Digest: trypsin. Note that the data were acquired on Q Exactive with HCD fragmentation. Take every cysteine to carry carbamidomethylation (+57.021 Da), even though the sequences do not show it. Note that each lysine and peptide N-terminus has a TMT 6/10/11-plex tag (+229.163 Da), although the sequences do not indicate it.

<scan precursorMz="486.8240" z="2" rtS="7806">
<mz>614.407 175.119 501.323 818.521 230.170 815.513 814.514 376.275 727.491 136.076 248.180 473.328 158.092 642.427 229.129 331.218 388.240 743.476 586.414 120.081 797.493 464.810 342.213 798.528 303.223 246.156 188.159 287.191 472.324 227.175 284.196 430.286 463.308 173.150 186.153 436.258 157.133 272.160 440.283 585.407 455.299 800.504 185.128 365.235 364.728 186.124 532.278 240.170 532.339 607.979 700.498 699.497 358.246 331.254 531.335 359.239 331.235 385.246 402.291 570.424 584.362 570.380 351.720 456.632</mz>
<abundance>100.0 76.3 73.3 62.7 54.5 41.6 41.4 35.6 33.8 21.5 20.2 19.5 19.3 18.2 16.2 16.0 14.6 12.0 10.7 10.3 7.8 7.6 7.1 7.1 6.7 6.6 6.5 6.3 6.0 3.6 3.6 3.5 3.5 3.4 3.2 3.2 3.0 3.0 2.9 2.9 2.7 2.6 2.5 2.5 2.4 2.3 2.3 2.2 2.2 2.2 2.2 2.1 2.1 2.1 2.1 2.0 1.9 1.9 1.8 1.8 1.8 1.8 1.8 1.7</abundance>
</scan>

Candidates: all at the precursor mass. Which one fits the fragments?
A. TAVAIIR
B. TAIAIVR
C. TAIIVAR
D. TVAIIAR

Candidate D, TVAIIAR. b and y ions matched to peaks: 6 for A, 4 for B, 6 for C and 11 for D.

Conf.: confident
Peak assignments: 175.12 y1 | 246.16 y2 | 359.24 y3 | 472.32 y4 | 642.43 y6 | 331.22 b1 | 430.29 b2 | 501.32 b3 | 614.41 b4 | 727.49 b5 | 798.53 b6 | 158.09 y1-NH3 | 229.13 y2-NH3 | 342.21 y3-NH3 | 455.30 y4-NH3 | 303.22 a1 | 402.29 a2 | 473.33 a3 | 586.41 a4 | 699.50 a5 | 157.13 internal AI-CO | 185.13 internal AI | 227.18 internal II | 284.20 internal VAI | 230.17 tag ion